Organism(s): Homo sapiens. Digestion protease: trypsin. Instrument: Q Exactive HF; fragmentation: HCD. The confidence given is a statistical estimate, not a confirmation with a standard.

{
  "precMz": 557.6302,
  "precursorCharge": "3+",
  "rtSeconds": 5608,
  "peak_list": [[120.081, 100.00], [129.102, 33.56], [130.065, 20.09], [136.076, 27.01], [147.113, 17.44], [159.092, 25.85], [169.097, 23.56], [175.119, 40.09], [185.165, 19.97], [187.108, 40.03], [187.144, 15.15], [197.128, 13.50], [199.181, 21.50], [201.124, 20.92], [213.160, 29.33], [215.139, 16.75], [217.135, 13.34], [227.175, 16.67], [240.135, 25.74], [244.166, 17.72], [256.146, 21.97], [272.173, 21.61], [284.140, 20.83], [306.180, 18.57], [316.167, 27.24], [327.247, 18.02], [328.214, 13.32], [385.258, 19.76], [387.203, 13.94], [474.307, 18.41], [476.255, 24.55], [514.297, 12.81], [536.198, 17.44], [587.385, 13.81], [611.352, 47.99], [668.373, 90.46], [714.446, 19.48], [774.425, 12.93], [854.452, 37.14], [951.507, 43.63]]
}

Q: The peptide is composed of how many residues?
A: 15 residues in total.

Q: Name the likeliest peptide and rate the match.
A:
- FSVFPAAPWGPELPR | confident, 99%

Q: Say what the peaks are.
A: F immonium 120.081; W immonium 159.092; internal PA 169.097; y1 175.119; internal SV 187.108; internal PAA 240.135; internal PW-28 256.146; y2 272.173; internal PW 284.140; y5(2+) 306.180; b3-18 316.167; y3 385.258; internal FPAA 387.203; y8(2+) 476.255; y4 514.297; y5 611.352; y6 668.373; y7 854.452; y8 951.507